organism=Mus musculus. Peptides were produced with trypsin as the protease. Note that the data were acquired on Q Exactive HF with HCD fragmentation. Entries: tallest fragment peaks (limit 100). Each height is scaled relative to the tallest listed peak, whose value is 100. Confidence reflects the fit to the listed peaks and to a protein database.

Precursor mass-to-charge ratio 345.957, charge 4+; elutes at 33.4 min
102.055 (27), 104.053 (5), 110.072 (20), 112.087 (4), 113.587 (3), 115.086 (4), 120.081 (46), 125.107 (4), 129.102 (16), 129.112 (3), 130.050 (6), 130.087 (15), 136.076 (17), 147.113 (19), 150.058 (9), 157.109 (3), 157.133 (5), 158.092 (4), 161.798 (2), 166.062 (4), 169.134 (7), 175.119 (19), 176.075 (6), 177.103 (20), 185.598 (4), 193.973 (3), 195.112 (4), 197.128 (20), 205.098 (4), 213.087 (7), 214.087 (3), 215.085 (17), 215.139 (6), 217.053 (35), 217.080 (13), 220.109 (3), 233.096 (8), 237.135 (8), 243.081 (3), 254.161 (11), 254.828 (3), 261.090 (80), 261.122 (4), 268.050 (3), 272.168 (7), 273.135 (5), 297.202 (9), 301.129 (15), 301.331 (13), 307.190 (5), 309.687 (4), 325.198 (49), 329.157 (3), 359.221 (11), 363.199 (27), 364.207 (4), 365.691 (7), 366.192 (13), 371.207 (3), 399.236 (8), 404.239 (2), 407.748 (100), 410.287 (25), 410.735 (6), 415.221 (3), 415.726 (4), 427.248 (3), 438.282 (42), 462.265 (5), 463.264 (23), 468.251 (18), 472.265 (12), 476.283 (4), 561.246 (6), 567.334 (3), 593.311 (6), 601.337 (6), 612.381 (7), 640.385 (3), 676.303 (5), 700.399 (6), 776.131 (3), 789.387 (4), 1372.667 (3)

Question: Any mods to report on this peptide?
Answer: No.

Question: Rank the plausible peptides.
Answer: RPALEPVRSSLR
Estimated probability: 99%
Close rivals: none in contention

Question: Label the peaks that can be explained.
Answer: 102.06 immonium E, 112.09 immonium R-NH3, 129.11 a1, 157.11 y1-H2O, 158.09 y1-NH3, 175.12 y1, 237.14 b2-NH3, 254.16 b2, 272.17 y7^3+, 297.20 a3, 307.19 b8^3+, 309.69 y5^2+, 325.20 b3, 359.22 y6^2+, 399.24 y7-NH3^2+, 407.75 y7^2+, 410.29 a4, 438.28 b4, 462.27 y4, 463.26 y8-H2O^2+, 472.27 y8^2+, 601.34 y5-NH3

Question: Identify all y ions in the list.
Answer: y1, y4, y5, y6, y7 and y8.